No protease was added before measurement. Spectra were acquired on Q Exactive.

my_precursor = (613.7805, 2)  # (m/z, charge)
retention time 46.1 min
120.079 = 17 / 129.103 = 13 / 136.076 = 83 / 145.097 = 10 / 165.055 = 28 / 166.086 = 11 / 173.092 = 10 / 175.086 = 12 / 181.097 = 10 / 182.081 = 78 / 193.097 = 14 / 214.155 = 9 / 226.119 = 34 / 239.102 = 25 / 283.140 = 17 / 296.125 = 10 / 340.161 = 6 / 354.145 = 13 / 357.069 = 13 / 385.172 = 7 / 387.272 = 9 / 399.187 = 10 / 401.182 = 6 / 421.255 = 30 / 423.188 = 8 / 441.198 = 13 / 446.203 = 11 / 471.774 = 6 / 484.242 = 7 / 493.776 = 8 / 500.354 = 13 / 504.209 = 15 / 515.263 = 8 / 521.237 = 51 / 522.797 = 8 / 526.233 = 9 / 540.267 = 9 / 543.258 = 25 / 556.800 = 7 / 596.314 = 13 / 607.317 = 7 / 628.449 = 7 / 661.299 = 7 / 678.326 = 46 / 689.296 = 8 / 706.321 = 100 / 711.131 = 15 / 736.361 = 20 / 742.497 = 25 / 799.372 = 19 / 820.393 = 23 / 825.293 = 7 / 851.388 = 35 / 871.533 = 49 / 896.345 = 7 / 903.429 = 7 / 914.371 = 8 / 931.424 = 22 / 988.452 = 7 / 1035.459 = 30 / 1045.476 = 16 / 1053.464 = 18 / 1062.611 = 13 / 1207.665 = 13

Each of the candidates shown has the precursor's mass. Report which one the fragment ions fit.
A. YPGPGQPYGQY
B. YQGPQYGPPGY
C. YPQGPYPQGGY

The answer is C.

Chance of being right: 0.98
Peaks accounted for: immonium Y at 136.076, y1 at 182.081, y2 at 239.102, internal-PQG at 283.140, y3 at 296.125, internal-PQGG at 340.161, b4 at 446.203, y5-NH3 at 504.209, a5 at 515.263, y5 at 521.237, b5-NH3 at 526.233, b5 at 543.258, a6 at 678.326, b6-NH3 at 689.296, b6 at 706.321, b8 at 931.424, b9 at 988.452, b10 at 1045.476